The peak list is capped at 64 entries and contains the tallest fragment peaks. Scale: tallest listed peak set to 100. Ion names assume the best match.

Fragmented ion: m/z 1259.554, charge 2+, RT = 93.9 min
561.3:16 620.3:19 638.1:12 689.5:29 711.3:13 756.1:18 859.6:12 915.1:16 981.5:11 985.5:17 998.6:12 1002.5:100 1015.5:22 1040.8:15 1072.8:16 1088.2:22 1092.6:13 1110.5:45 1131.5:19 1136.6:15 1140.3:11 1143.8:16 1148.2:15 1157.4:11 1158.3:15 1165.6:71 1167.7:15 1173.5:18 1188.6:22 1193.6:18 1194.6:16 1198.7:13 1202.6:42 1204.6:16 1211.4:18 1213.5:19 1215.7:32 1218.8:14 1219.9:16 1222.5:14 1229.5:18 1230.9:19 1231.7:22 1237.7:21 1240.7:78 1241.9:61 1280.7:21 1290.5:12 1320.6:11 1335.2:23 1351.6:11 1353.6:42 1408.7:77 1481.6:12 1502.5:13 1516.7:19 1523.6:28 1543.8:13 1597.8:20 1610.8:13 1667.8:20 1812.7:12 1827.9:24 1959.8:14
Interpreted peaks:
689.5 y_5
1002.5 y_8 +PSE
1165.6 y_9 +Y
1280.7 y_10 +D
1351.6 y_11 +A
1408.7 y_12 +G
1523.6 y_13 +D
1610.8 y_14 +S
1667.8 y_15 +G
1827.9 y_16 +C(cam)
1202.6 y_22^2
1110.5 b_11
1353.6 b_14 +GAD
1516.7 b_15 +Y
985.5 y_8-17
Ranked matches:
1. (cam)-GPPEGPVC(cam)GSDGADYPSEC(cam)QLLR (65%)
2. none of these (35%)

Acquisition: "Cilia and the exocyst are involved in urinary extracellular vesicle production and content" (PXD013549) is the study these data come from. Sample: Canis lupus familiaris. Sample details: strain: MDCK; material: extracellular vesicles from conditioned medium; medium: MEM with 5% exosome-depleted FBS; extract: ultracentrifugation pellet, tryptic digest. The peptides result from digestion with trypsin. The measurements were made on LTQ Orbitrap Elite. Fragment masses are of low resolution, good to about 0.5 m/z.